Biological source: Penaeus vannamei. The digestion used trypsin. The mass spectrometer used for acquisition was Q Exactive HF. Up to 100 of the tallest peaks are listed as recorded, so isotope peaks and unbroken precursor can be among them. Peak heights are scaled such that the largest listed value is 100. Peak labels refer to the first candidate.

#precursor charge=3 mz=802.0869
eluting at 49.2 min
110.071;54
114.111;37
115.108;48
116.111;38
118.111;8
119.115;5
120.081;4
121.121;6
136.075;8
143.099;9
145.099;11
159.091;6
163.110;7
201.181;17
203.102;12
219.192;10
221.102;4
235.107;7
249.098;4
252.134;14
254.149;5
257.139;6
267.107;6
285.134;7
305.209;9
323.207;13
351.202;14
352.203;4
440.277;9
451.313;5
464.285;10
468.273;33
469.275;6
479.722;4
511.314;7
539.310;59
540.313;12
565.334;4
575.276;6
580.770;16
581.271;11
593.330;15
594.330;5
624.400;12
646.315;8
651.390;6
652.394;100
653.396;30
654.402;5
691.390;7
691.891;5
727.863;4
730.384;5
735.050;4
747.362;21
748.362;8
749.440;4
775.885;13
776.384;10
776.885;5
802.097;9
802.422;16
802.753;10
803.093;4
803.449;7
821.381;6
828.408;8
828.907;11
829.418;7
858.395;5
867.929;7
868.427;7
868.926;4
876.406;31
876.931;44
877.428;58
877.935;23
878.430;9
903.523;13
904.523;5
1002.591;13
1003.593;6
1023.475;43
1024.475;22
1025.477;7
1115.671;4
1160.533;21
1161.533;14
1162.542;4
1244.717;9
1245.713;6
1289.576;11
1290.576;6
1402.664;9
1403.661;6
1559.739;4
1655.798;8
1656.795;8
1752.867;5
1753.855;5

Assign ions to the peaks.
203.102  y2
575.276  y5
646.315  y6
747.362  y7
876.406  y8
1023.475  y9
1160.533  y10
580.770  y10^2
1289.576  y11
1402.664  y12
1655.798  y15
828.408  y15^2
1752.867  y16
876.931  y16^2
468.273  b1
539.310  b2
652.394  b3
749.440  b4
903.523  b6
1002.591  b7
1115.671  b8
1244.717  b9
691.390  b10^2
858.395  y8-H2O
867.929  y16-H2O^2
440.277  a1
511.314  a2
624.400  a3
249.098  EH-H2O internal
252.134  PPG internal
254.149  PGV internal
257.139  HF-CO internal
267.107  EH internal
285.134  HF internal
351.202  PPGV internal
464.285  PPGVL internal
593.330  PPGVLE internal
110.071  imm. H
136.075  imm. Y
114.111  reporter ion
115.108  reporter ion
116.111  reporter ion
118.111  reporter ion
119.115  reporter ion
121.121  reporter ion
352.203  PPGV internal 13C
469.275  b1 13C
540.313  b2 13C
581.271  y10^2 13C
594.330  PPGVLE internal 13C
653.396  b3 13C
654.402  b3 13C2
691.891  b10^2 13C
748.362  y7 13C
828.907  y15^2 13C
868.427  y16-H2O^2 13C
868.926  y16-H2O^2 13C2
877.428  y16^2 13C
877.935  y16^2 13C2
878.430  y16^2 13C3
904.523  b6 13C
1003.593  b7 13C
1024.475  y9 13C
1025.477  y9 13C2
1161.533  y10 13C
1162.542  y10 13C2
1245.713  b9 13C
1290.576  y11 13C
1403.661  y12 13C
1656.795  y15 13C
1753.855  y16 13C

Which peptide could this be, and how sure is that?
[+304.2054]-YALPPGVLEHFETATRDPS
Confidence: 0.99
Could also be: n/a

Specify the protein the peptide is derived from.
Hemocyanin subunit L2 (C7M84_018733, A0A423SGU8), residues 25 to 43 (not unique: other genes encoding it, 18).

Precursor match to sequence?
By calculation the m/z is 802.0865, which means an error of +0.5 ppm.

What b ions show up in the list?
b1, b2, b3, b4, b6, b7, b8, b9 and b10.

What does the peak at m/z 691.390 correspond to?
Peak at m/z 691.390, assigned b10^2: the first 10 residues (YALPPGVLEH), charge 2+.